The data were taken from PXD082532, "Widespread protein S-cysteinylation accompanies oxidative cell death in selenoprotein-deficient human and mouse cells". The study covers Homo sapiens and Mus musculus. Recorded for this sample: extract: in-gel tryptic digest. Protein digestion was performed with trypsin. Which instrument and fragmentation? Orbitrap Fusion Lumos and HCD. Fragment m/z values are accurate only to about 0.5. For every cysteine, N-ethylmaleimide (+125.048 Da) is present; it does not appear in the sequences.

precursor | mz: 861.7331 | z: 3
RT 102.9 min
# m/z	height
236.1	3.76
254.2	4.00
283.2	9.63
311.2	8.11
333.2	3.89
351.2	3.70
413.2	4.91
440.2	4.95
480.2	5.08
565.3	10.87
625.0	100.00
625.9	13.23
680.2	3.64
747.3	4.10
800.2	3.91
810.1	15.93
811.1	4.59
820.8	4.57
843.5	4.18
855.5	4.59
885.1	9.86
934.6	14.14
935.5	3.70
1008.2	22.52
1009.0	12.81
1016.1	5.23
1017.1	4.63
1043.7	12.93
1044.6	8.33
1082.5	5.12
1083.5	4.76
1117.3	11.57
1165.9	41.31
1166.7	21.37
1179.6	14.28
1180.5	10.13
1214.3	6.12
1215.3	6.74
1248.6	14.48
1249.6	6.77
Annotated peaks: 236.1 -> b3-18; 254.2 -> b3; 283.2 -> y5(2+); 333.2 -> b4-18; 351.2 -> b4; 480.2 -> b5-18; 565.3 -> y5; 625.0 -> y11(2+); 680.2 -> y6; 810.1 -> y21(3+); 843.5 -> b15-18(2+); 885.1 -> y15(2+); 934.6 -> y16(2+); 1008.2 -> y17(2+); 1043.7 -> y18(2+); 1117.3 -> y19(2+); 1165.9 -> y20(2+); 1214.3 -> y21(2+); 1248.6 -> y11; 1249.6 -> y11 iso1
Interpretation: [Acetyl]-GGPPFAFVEFEDPRDAEDAVYGR, probability 85%
Molecular formula: C117H163N29O38
Monoisotopic mass: 2582.1714 Da
Precursor mass error: +2.4 ppm
Matched intensity: 67%
Bond coverage: 10 of 22
Neutral mass: 2582.177 Da